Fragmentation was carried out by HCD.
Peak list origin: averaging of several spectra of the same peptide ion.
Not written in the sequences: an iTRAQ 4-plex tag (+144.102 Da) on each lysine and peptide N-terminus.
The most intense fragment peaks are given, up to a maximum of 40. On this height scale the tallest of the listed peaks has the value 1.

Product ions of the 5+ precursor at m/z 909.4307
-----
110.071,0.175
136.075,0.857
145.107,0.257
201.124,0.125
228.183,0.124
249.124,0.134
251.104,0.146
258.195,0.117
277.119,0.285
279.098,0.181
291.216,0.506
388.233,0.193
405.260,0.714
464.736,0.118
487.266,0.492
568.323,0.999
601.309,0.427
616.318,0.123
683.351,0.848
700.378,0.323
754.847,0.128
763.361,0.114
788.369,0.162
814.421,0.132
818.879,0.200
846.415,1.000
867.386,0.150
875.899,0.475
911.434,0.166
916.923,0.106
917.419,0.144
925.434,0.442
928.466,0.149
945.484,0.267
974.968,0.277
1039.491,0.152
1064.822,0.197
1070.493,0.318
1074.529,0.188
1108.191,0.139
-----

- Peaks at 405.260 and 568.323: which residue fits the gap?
  Measured gap 163.063 versus residue mass 163.063: a match to tyrosine (Y).

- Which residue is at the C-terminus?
  Lysine, written K.

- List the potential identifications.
  INDNVNNVNDDHQNVVENTEGDKDNNLFEVYDYNK, 0.99

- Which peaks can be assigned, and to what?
  110.071 [imm H], 136.075 [imm Y], 145.107 [whole tag], 249.124 [FE-28 internal], 251.104 [YD-28 internal], 258.195 [b1], 277.119 [FE internal], 279.098 [YD internal], 291.216 [y1], 388.233 [y2-17], 405.260 [y2], 464.736 [y6-17^2+], 487.266 [b3], 568.323 [y3], 601.309 [b4], 616.318 [KDNN internal], 683.351 [y4], 700.378 [b5], 754.847 [b12^2+], 814.421 [b6], 818.879 [b13^2+], 846.415 [y5], 867.386 [b14-17^2+], 875.899 [b14^2+], 911.434 [b7-17], 916.923 [b15-17^2+], 917.419 [b15-17^2+ isotope], 925.434 [b15^2+], 928.466 [b7], 945.484 [y6], 974.968 [b16^2+], 1039.491 [b17^2+], 1070.493 [b26^3+], 1074.529 [y7], 1108.191 [b27^3+]

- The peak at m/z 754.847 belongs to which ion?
  The peak at m/z 754.847 belongs to b12^2+, i.e. the first 12 residues (INDNVNNVNDDH), charge 2+.

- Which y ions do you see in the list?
  y1, y2, y3, y4, y5, y6 and y7.

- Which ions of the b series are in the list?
  b1, b3, b4, b5, b6, b7, b12, b13, b14, b15, b16, b17, b26 and b27.